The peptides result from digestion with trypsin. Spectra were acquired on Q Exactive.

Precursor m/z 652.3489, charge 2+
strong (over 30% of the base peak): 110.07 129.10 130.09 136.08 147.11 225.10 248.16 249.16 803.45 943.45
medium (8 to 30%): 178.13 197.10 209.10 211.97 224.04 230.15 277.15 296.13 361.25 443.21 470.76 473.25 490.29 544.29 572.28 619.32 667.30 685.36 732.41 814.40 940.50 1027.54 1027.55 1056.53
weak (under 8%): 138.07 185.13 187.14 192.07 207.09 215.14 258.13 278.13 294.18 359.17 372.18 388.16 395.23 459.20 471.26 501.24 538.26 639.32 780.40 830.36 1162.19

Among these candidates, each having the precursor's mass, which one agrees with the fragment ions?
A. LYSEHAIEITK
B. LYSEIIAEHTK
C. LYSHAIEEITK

C, i.e. LYSHAIEEITK.

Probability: 99%
Peak annotations:
- 110.07: immonium H
- 129.10: y1-H2O+
- 130.09: y1-NH3+
- 136.08: immonium Y
- 147.11: y1+
- 185.13: internal AI
- 187.14: internal IT-CO
- 197.10: internal SH-CO
- 207.09: internal SH-H2O
- 209.10: internal HA
- 215.14: internal IT
- 225.10: internal SH
- 230.15: y2-H2O+
- 248.16: y2+
- 249.16: a2+
- 277.15: b2+
- 278.13: internal SHA-H2O
- 296.13: internal SHA
- 361.25: y3+
- 372.18: internal IEE
- 388.16: internal YSH
- 443.21: internal AIEE
- 459.20: internal YSHA
- 470.76: y8++
- 473.25: a4+
- 490.29: y4+
- 501.24: b4+
- 544.29: a5+
- 572.28: b5+
- 619.32: y5+
- 685.36: b6+
- 732.41: y6+
- 803.45: y7+
- 814.40: b7+
- 940.50: y8+
- 943.45: b8+
- 1027.54: y9+
- 1056.53: b9+